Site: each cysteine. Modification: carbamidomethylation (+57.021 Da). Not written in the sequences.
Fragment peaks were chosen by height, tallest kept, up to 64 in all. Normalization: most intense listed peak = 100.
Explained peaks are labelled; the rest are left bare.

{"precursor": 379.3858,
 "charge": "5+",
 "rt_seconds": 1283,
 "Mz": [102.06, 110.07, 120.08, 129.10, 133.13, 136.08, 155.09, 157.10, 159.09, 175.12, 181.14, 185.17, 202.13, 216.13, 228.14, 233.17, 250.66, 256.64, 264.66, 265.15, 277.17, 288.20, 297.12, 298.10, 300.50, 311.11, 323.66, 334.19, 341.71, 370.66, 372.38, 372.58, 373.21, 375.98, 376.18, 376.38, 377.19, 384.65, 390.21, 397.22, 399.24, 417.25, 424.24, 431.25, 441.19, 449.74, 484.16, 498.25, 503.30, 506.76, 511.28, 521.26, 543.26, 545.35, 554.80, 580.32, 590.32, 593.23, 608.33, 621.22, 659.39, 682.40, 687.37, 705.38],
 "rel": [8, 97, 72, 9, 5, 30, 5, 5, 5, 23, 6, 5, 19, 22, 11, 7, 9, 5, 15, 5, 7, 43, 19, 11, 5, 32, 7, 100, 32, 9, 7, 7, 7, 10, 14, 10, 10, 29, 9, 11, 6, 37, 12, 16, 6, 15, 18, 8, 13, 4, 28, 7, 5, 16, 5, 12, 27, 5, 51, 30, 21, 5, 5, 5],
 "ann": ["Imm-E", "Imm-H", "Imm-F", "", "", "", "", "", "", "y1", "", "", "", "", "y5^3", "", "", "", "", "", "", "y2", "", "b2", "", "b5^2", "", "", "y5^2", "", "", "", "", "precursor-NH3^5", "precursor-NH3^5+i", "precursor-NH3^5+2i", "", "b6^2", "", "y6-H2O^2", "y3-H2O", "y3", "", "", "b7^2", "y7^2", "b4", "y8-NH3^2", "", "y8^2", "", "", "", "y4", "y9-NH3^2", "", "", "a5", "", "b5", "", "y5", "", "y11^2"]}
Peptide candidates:
  HCADHFLNSEHKEIR (99%)
Error: +9.4 ppm | Share of listed intensity explained: 51% | Cleavages seen: 11 of 14 | Order not fixed by the main ion series: H1-C2, A3-D4, S9-E10

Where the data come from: Organism of origin: Homo sapiens. The sample: extract: whole proteome; method: triplex SILAC (light/medium/heavy), basic reversed-phase fractionation, Q Exactive; silac mix: light DMSO, medium lenalidomide 1 uM, heavy lenalidomide 10 uM; fraction: 19. Digestion: trypsin. Fragmentation method: HCD.